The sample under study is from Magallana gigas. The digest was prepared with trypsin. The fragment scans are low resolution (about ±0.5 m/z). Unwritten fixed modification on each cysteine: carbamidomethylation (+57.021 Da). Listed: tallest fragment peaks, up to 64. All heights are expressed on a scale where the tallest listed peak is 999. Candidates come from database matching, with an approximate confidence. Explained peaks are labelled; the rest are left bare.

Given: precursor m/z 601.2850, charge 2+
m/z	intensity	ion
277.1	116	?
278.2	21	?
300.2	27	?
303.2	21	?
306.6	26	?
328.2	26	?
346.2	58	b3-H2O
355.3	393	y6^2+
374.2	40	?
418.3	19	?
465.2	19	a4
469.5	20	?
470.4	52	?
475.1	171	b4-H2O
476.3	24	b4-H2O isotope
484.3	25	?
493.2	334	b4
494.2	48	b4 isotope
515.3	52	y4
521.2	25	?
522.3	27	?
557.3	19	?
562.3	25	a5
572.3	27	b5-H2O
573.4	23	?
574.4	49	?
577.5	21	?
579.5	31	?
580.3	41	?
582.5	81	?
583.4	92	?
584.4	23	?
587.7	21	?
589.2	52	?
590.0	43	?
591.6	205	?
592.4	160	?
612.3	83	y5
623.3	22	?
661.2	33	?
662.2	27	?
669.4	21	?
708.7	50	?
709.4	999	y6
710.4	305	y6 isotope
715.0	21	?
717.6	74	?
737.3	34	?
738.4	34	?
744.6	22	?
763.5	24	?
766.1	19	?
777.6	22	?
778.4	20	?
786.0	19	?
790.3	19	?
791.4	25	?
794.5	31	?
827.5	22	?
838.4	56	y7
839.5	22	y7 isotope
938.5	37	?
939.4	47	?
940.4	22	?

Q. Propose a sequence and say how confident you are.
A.
#1 ESFEPPPGWR: 99%